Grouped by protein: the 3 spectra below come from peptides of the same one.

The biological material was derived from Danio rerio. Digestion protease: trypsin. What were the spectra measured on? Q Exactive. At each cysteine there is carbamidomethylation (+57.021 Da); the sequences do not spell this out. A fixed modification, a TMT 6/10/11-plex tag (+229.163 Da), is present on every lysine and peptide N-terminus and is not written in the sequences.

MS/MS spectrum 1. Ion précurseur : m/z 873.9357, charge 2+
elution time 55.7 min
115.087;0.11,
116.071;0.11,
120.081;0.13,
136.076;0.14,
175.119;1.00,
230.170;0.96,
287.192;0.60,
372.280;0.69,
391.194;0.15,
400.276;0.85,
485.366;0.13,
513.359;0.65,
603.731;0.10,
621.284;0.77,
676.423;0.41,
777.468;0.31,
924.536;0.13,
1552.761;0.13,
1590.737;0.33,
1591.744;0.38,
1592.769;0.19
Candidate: GILYTFSDTETDR
Estimated confidence: 0.99
Peak assignments: 175.119 = y1, 391.194 = y3, 621.284 = y5, 287.192 = b1, 400.276 = b2, 513.359 = b3, 676.423 = b4, 777.468 = b5, 924.536 = b6, 372.280 = a2, 485.366 = a3, 120.081 = imm(F), 136.076 = imm(Y), 230.170 = whole tag

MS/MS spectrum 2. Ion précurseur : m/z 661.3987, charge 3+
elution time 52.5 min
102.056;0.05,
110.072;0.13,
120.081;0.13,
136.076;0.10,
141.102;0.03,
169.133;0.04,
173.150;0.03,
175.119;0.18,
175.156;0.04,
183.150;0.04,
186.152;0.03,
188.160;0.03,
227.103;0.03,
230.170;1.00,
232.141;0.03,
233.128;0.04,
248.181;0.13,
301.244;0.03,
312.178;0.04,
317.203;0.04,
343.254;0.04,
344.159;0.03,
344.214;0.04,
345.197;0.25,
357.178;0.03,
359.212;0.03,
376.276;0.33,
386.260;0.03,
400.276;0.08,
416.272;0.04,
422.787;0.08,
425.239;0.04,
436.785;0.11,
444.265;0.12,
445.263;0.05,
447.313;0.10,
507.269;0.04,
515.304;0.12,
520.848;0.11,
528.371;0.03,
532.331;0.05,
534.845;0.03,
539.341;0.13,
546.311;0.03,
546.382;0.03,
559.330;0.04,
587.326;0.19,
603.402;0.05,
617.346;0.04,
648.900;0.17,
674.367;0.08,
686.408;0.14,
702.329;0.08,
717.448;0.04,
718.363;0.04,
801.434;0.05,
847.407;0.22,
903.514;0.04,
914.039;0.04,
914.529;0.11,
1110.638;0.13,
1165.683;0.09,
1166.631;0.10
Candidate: DVAKPVIDFYK
Estimated confidence: 0.99
Peak assignments: 376.276 = y1, 539.341 = y2, 686.408 = y3, 801.434 = y4, 1110.638 = y7, 345.197 = b1, 444.265 = b2, 515.304 = b3, 436.785 = b4 2+, 534.845 = b6 2+, 648.900 = b8 2+, 317.203 = a1, 416.272 = a2, 425.239 = int. PVID, 528.371 = int. VAK, 120.081 = imm(F), 136.076 = imm(Y), 230.170 = whole tag

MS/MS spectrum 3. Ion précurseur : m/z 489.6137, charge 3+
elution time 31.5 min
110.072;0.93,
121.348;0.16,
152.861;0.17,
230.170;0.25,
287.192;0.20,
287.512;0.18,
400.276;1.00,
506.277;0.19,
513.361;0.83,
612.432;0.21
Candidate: GLLVPDHVMTR
Estimated confidence: 0.99
Peak assignments: 506.277 = y4, 287.192 = b1, 400.276 = b2, 513.361 = b3, 612.432 = b4, 110.072 = imm(H), 230.170 = whole tag

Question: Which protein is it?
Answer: Adenylate kinase 4, mitochondrial (ak4, Q6NUY0).

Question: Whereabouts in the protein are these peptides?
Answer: GLLVPDHVMTR (60-70), DVAKPVIDFYK (175-185), GILYTFSDTETDR (188-200).

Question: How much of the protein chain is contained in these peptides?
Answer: Out of 226 residues, 35; that is 15%.